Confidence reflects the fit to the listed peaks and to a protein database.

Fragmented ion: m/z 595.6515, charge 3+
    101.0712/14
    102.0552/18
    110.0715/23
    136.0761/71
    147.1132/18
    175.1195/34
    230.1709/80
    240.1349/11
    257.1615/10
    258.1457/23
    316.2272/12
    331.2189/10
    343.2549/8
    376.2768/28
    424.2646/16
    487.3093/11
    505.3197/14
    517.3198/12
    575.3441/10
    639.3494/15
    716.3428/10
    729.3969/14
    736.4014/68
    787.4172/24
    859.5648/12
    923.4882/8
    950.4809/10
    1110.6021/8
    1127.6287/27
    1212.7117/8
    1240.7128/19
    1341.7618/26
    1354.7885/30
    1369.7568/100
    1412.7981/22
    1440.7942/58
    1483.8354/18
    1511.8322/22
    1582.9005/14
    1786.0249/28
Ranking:
#1 K[TMT6plex]EGGEGYVPTSYLR (very likely)
Modified residues: a TMT 6/10/11-plex tag on K1
Chemical formula: C77[13C]4H126N19[15N]O25
Calculated mass: 1783.9308 Da
Matched intensity: 34%
Backbone bonds with an ion: 6 of 13
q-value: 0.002
Protein's organism: Homo sapiens
Identified fragments: 102.0552 = imm. E, 136.0761 = imm. Y, 175.1195 = y1, 230.1709 = tag ion, 487.3093 = b2, 639.3494 = y5, 736.4014 = y6, 787.4172 = b6, 950.4809 = b7

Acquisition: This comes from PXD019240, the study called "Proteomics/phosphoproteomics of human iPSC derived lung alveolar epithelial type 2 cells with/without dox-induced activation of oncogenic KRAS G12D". Organism of origin: Homo sapiens. Tryptic digestion, TMT 10-plex labelling of eight samples, pooling, basic reversed-phase HPLC into 12 fractions; each fraction analysed directly for proteome and after phosphopeptide enrichment; HCD on Q Exactive HF-X; MaxQuant/Andromeda peak lists. Sample conditions: strain: iPSC line with NKX2-1 GFP and SFTPC tdTomato reporters; material: iPSC-derived alveolar epithelial type 2 cells; genotype: doxycycline-inducible KRAS G12D in AAVS1; extract: whole proteome; tmt mix: doxycycline vs vehicle. Proteolytic enzyme: trypsin. Mass spectrometer used: Q Exactive HF-X. Charge deconvolution was applied to those fragments whose charge was readable.